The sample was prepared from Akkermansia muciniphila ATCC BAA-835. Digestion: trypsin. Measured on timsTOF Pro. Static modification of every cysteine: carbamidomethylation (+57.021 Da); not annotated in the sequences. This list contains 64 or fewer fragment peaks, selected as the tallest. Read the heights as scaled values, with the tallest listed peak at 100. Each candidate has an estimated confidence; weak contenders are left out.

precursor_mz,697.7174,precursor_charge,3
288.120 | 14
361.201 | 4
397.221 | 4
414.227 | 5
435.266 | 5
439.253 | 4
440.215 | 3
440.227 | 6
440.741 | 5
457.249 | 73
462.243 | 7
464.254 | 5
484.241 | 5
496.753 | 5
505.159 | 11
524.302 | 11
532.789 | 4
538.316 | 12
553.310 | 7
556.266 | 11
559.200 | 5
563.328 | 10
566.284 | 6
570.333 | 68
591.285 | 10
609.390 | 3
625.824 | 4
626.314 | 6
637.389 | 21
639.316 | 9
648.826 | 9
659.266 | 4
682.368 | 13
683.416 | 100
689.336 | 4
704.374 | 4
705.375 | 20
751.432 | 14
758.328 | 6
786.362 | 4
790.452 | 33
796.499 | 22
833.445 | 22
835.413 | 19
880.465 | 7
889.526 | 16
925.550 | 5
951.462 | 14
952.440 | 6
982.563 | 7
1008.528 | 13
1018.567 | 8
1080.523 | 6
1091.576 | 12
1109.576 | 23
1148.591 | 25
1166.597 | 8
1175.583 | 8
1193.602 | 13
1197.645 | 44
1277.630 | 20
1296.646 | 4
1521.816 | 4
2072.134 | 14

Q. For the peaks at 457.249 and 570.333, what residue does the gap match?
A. A difference of 113.084 is observed; it matches leucine or isoleucine (L/I), residue mass 113.084.

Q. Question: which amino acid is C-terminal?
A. Arginine, written R.

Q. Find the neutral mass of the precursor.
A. Mass (neutral) 2090.130 Da, computed as (m/z − 1.00728) × 3.

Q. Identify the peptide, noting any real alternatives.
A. {"IPLDVVNEQTGEIIIPANR": "near certain, 99%"}

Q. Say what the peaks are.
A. TGE internal 288.120 | b4+ 439.253 | y4-NH3+ 440.227 | y4+ 457.249 | PLDVV internal 524.302 | b5+ 538.316 | y5-NH3+ 553.310 | y5+ 570.333 | a6+ 609.390 | b6+ 637.389 | y6+ 683.416 | b7+ 751.432 | y7+ 796.499 | b8+ 880.465 | y8+ 925.550 | y9+ 982.563 | b9+ 1008.528 | b10-H2O+ 1091.576 | b10+ 1109.576 | b11-H2O+ 1148.591 | b11+ 1166.597 | b12-H2O+ 1277.630 | b14+ 1521.816
Probably co-isolated: EDMEVVQQIFR (2+), giving y3+ 435.266 | b4+ 505.159 | y4+ 563.328 | y6+ 790.452 | y7+ 889.526 | y8+ 1018.567